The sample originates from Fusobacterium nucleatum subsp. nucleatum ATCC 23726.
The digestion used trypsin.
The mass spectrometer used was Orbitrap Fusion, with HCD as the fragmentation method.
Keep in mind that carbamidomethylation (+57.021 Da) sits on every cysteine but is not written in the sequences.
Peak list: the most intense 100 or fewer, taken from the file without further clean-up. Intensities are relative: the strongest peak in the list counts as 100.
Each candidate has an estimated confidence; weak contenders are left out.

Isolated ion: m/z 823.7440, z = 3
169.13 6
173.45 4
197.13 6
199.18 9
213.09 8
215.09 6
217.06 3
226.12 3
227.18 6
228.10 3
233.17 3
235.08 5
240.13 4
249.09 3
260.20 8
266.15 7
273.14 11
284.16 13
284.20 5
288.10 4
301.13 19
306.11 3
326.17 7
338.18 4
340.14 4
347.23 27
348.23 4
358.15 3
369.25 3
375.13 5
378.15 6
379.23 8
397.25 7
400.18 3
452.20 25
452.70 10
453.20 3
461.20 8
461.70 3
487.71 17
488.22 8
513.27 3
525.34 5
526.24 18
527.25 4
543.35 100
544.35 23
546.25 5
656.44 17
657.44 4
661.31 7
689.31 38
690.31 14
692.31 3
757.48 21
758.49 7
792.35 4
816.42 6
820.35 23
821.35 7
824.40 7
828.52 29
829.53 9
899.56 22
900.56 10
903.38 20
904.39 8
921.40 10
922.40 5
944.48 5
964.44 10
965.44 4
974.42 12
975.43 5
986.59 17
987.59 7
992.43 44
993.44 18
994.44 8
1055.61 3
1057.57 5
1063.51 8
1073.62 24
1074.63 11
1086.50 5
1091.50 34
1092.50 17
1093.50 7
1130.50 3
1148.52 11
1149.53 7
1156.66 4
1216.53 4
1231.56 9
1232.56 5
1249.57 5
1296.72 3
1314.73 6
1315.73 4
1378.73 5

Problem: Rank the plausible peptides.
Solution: HYGPAYMTAVGTM(ox)SSAATLPVSLK (99%)

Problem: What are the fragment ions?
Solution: 169.13 = internal PV-28, 197.13 = internal PV, 217.06 = internal M(ox)S-18, 226.12 = internal GPA, 235.08 = internal M(ox)S, 249.09 = internal TM(ox), 260.20 = y2, 266.15 = internal PVS-18, 273.14 = a2, 284.16 = internal PVS, 288.10 = internal GTM(ox)-18, 301.13 = b2, 306.11 = internal GTM(ox), 340.14 = b3-18, 347.23 = y3, 348.23 = y3 iso1, 358.15 = b3, 397.25 = internal LPVS, 452.20 = b8-18(2+), 452.70 = b8-18(2+) iso1, 453.20 = b8-18(2+) iso2, 461.20 = b8(2+), 461.70 = b8(2+) iso1, 487.71 = b9-18(2+), 488.22 = b9-18(2+) iso1, 525.34 = y5-18, 526.24 = b5, 527.25 = b5 iso1, 543.35 = y5, 544.35 = y5 iso1, 546.25 = b10(2+), 656.44 = y6, 657.44 = y6 iso1, 661.31 = a6, 689.31 = b6, 690.31 = b6 iso1, 757.48 = y7, 758.49 = y7 iso1, 792.35 = a7, 820.35 = b7, 821.35 = b7 iso1, 828.52 = y8, 829.53 = y8 iso1, 899.56 = y9, 900.56 = y9 iso1, 903.38 = b8-18, 904.39 = b8-18 iso1, 921.40 = b8, 922.40 = b8 iso1, 964.44 = a9, 965.44 = a9 iso1, 974.42 = b9-18, 975.43 = b9-18 iso1, 986.59 = y10, 987.59 = y10 iso1, 992.43 = b9, 993.44 = b9 iso1, 994.44 = b9 iso2, 1055.61 = y11-18, 1063.51 = a10, 1073.62 = y11, 1074.63 = y11 iso1, 1091.50 = b10, 1092.50 = b10 iso1, 1093.50 = b10 iso2, 1148.52 = b11, 1149.53 = b11 iso1, 1156.66 = y12-64, 1231.56 = b12-18, 1232.56 = b12-18 iso1, 1249.57 = b12, 1314.73 = y14-64, 1315.73 = y14-64 iso1, 1378.73 = y14